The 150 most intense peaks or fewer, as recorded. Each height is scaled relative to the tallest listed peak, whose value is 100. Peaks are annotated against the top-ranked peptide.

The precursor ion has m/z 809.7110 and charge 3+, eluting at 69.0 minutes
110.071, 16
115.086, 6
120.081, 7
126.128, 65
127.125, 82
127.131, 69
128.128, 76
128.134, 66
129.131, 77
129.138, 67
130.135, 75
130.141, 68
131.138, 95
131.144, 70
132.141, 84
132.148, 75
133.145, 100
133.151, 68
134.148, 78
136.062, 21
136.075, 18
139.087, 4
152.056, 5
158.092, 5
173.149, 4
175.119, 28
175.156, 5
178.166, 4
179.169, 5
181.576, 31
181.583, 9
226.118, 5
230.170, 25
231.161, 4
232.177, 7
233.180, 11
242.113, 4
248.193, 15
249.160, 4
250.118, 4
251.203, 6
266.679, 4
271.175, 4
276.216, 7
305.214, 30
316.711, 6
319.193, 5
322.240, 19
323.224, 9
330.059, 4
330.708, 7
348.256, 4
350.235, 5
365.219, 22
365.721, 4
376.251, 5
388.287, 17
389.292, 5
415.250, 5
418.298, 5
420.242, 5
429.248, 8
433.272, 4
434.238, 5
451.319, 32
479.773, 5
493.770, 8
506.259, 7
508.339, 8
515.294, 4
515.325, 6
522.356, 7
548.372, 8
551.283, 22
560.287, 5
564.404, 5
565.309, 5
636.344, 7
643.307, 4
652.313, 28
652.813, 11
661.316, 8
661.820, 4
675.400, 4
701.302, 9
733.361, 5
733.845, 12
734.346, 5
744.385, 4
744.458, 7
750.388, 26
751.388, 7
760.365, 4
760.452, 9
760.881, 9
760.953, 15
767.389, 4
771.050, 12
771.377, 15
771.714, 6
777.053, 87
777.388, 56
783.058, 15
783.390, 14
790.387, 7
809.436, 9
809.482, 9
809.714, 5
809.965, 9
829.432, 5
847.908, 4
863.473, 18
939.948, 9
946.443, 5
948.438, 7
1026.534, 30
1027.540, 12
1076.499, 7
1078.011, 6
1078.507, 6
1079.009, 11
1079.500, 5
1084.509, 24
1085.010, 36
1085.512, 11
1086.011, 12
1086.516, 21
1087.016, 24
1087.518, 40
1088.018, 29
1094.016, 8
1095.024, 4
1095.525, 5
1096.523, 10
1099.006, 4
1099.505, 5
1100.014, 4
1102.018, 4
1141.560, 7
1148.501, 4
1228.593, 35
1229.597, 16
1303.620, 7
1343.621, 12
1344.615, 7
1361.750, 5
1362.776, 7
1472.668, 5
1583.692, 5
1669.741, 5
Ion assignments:
y1	175.12
y4	565.31
y5	636.34
y6	750.39
y7	863.47
y8	1026.53
y9	1141.56
y10	1228.59
y11	1343.62
y12	1472.67
b1²⁺	231.16
b2²⁺	266.68
b3²⁺	330.71
b6	1084.51
b9²⁺	701.30
y1-NH3	158.09
y2-NH3	271.18
y3-NH3	434.24
y6-NH3	733.36
y13-NH3	1583.69
y14-H3PO4	1669.74
b2-NH3	515.33
b4-H3PO4²⁺	365.22
b5-H3PO4²⁺	429.25
b6-H3PO4²⁺	493.77
b7-H3PO4²⁺	551.28
b9-H3PO4	1303.62
b9-H3PO4²⁺	652.31
b10-H3PO4²⁺	733.85
b11-H3PO4²⁺	790.39
b14-H3PO4²⁺	939.95
b16-H3PO4²⁺	1078.01
prec-H3PO4³⁺	777.05
prec³⁺	809.71
imm(Y)	136.08
cleaved tag	305.21
reporter ion	126.13
reporter ion	127.13
reporter ion	127.13
reporter ion	128.13
reporter ion	128.13
reporter ion	129.13
reporter ion	129.14
reporter ion	130.14
reporter ion	130.14
reporter ion	131.14
reporter ion	131.14
reporter ion	132.14
reporter ion	132.15
reporter ion	133.15
reporter ion	133.15
reporter ion	134.15
b4-H3PO4²⁺ isotope	365.72
b9-H3PO4²⁺ isotope	652.81
b10-H3PO4²⁺ isotope	734.35
y6 isotope	751.39
prec-H3PO4³⁺ isotope	777.39
y8 isotope	1027.54
b16-H3PO4²⁺ isotope	1078.51
b16-H3PO4²⁺ 2nd isotope	1079.01
b6 isotope	1085.51
y10 isotope	1229.60
y11 isotope	1344.62
Best hit: [TMTpro]-RAQS[Phospho]QEDSDYINANYIR [99%]
PTMs: a TMTpro tag on the N-terminus and phosphorylation on S4
Elemental formula: C93[13C]7H157N28[15N]2O38P
Mass error: -3.1 ppm
Matched intensity: 70%
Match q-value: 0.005
Protein: Tyrosine-protein phosphatase non-receptor type 7 (Ptpn7, Q8BUM3)
Position in protein: 140-156
Protein's organism: Mus musculus
Peptide ends: one end was not made by the enzyme

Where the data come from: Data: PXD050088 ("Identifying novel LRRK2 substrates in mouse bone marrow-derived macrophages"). Organism(s): Mus musculus. Conditions of this sample: material: bone marrow-derived macrophages. The enzyme used for digestion was trypsin. Which instrument and fragmentation? Orbitrap Eclipse and HCD.